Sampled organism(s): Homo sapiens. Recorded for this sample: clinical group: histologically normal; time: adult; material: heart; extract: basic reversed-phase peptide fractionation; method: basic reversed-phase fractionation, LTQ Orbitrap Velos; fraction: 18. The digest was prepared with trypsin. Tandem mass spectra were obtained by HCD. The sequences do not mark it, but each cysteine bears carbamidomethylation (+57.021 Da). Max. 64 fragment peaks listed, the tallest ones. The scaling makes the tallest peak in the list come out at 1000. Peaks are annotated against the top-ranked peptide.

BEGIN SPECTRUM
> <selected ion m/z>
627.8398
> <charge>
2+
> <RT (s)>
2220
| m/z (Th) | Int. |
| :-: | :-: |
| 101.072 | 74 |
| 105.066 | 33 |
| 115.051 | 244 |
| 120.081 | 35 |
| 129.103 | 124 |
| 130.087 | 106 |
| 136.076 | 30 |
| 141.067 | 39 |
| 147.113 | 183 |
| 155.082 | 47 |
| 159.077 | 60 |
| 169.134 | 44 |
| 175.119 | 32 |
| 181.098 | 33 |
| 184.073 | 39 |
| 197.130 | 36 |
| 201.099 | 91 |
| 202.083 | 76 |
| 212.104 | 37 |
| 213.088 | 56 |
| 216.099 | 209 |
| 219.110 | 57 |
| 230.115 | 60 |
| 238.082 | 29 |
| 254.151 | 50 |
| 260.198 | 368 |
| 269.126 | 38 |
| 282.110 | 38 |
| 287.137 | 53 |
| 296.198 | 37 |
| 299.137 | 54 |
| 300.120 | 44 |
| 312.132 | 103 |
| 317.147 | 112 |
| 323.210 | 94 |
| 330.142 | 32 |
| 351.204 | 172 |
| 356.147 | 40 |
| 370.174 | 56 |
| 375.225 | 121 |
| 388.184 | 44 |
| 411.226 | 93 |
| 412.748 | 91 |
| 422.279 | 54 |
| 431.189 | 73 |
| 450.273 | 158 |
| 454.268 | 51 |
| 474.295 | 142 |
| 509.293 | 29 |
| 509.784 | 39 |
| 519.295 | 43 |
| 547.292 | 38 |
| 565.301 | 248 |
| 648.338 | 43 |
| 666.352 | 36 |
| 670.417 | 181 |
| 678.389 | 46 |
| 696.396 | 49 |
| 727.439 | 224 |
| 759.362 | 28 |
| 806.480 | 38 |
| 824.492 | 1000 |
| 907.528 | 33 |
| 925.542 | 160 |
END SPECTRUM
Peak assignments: 147.11 [y1 +K] | 260.20 [y2 +L] | 375.23 [y3 +D] | 474.30 [y4 +V] | 670.42 [y6 +PV] | 727.44 [y7 +G] | 824.49 [y8 +P] | 412.75 [y8 2+] | 925.54 [y9 +T] | 115.05 [b1 +[+43.0058]-A] | 202.08 [b2 +S] | 330.14 [b3 +Q] | 431.19 [b4 +T] | 129.10 [y1-H2O] | 130.09 [y1-NH3] | 806.48 [y8-H2O] | 907.53 [y9-H2O] | 454.27 [y9-H2O 2+] | 184.07 [b2-H2O] | 312.13 [b3-H2O] | 155.08 [PG internal] | 169.13 [PV-CO internal] | 197.13 [PV internal] | 212.10 [QT-H2O internal] | 216.10 [SQ internal] | 230.12 [QT internal] | 254.15 [GPV internal] | 296.20 [PVV internal] | 299.14 [SQT-H2O internal] | 317.15 [SQT internal] | 351.20 [PGPV internal] | 411.23 [PVVD internal] | 450.27 [PGPVV internal] | 565.30 [PGPVVD internal] | 101.07 [imm. Q]
Putative peptide: [+43.0058]-ASQTPGPVVDLK - confident, 99%
Mods: carbamylation on the N-terminus
Error: +2.8 ppm
Backbone bonds with an ion: 10 of 11
Protein: Titin (TTN, Q8WZ42)
Position in protein: 20807-20818
Organism: Homo sapiens
Residues whose order the peaks leave open: P7-V8